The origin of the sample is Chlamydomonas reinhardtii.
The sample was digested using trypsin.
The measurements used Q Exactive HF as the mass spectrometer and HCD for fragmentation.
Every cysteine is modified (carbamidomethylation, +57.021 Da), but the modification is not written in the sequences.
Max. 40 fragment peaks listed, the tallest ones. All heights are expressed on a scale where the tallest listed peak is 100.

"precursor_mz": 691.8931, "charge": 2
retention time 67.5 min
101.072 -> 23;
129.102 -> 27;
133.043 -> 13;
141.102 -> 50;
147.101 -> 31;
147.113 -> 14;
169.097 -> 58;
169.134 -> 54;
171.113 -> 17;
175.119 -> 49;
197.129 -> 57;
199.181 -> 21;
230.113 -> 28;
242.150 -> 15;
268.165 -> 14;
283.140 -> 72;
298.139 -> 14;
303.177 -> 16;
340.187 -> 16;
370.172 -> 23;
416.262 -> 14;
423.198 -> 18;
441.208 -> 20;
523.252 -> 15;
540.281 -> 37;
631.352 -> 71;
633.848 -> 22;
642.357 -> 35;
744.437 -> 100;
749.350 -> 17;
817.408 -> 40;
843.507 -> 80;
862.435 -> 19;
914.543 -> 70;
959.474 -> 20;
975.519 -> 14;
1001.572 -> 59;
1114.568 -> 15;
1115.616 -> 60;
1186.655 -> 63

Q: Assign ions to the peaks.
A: 175.119 = y1, 303.177 = y2, 416.262 = y3, 631.352 = y5, 744.437 = y6, 843.507 = y7, 914.543 = y8, 1001.572 = y9, 1115.616 = y10, 1186.655 = y11, 642.357 = y12++, 197.129 = b2, 268.165 = b3, 540.281 = b6, 633.848 = y12-NH3++, 523.252 = b6-NH3, 169.134 = a2, 141.102 = internal PA-CO, 169.097 = internal PA, 171.113 = internal AV, 242.150 = internal QL, 283.140 = internal PAN, 370.172 = internal PANS, 441.208 = internal PANSA, 101.072 = imm. Q

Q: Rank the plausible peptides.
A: VPANSAVISQLQR (prob. 0.99)

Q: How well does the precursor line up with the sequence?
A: Calculated m/z 691.8912 implies an error of +2.8 ppm.

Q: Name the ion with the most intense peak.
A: For m/z 744.437, the assignment is y6: the last 6 residues (ISQLQR), charge 1+.

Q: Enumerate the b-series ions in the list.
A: b2, b3 and b6.

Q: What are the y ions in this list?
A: y1, y2, y3, y5, y6, y7, y8, y9, y10, y11 and y12.